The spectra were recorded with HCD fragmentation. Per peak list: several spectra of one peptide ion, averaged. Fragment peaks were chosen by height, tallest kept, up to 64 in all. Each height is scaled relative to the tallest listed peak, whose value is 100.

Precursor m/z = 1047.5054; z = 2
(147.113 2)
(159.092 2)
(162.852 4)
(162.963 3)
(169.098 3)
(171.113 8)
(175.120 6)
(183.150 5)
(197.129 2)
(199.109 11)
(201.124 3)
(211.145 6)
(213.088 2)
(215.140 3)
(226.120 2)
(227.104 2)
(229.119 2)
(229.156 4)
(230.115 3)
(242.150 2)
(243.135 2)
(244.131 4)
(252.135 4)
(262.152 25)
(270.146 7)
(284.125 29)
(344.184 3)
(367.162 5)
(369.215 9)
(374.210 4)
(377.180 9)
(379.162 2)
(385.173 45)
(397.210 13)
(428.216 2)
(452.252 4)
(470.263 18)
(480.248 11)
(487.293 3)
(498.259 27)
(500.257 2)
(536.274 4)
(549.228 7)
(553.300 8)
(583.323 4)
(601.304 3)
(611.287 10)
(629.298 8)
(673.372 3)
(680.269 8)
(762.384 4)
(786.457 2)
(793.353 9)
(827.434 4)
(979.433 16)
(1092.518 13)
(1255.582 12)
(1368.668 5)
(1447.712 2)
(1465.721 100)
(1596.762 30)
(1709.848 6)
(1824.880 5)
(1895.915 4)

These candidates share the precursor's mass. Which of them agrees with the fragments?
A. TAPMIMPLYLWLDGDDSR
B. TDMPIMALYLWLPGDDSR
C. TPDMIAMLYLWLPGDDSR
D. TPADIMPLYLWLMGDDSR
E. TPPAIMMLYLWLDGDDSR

TPADIMPLYLWLMGDDSR, labeled D.

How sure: near certain, 99%
Identified fragments:
1465.721: y12
385.173: b4
1596.762: y13
284.125: internal-PAD
498.259: b5
262.152: y2
470.263: a5
979.433: y8
1092.518: y9
397.210: internal-PADI
1255.582: y10
480.248: b5-H2O
199.109: b2
611.287: b6-H2O
793.353: y7
377.180: y3
629.298: b6
680.269: y6
171.113: a2
270.146: b3
549.228: y5
1709.848: y14
175.120: y1
211.145: internal-PL
1368.668: y11
183.150: internal-PL-CO
367.162: b4-H2O
1824.880: y15
374.210: internal-PLY
252.135: b3-H2O
1895.915: y16
169.098: internal-PA
601.304: a6
487.293: internal-PLYL
673.372: internal-PLYLW
201.124: internal-DI-CO
786.457: internal-PLYLWL
229.119: internal-DI
242.150: a3
1447.712: y12-H2O
159.092: immonium W